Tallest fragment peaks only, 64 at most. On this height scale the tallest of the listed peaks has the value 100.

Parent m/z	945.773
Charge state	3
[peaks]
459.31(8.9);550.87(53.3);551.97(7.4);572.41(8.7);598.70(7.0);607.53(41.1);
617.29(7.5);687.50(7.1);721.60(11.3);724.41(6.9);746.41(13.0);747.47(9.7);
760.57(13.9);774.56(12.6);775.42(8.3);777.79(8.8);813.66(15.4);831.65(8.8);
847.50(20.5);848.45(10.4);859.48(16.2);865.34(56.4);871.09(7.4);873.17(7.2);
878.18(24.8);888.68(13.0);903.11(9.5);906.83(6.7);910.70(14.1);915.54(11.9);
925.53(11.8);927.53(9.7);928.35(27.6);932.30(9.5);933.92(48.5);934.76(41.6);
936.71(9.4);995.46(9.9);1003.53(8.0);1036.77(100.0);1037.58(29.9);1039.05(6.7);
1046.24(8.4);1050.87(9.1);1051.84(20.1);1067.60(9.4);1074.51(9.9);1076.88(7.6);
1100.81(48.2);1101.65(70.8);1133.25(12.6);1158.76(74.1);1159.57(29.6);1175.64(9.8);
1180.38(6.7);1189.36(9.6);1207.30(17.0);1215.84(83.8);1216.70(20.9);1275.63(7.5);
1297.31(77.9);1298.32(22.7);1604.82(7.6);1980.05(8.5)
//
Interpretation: ELYNDEWMEALEVLPNDSPDAEKK - very strong
Elemental formula: C124H187N29O45S | Theoretical neutral mass: 2834.2957 Da | Bond coverage: 14 of 23 | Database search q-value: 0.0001 | Protein's organism: Magallana gigas
Labelled peaks: 1036.77 y(18)^2+, 1215.84 y(21)^2+, 1297.31 y(22)^2+, 1158.76 y(20)^2+, 865.34 y(22)^3+, 550.87 y(10)^2+, 1100.81 y(19)^2+ or y(10), 607.53 y(11)^2+, 878.18 y(16)^2+, 813.66 y(15)^2+, 746.41 b(6)-H2O, 774.56 y(7), 721.60 y(13)^2+, 903.11 y(23)^3+, 932.30 b(7)-H2O, 777.79 y(14)^2+, 572.41 y(5)-H2O, 1003.53 y(9), 1604.82 b(13)-H2O, 617.29 b(5)-H2O, 687.50 y(6)

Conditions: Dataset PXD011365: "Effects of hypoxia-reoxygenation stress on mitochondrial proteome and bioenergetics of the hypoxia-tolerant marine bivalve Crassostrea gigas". Material from Magallana gigas was analysed. Conditions of this sample: material: gill mitochondria; extract: phosphoprotein-enriched mitochondrial proteins. Enzymatic digestion was performed using trypsin. Fragment tolerance: 0.5 m/z.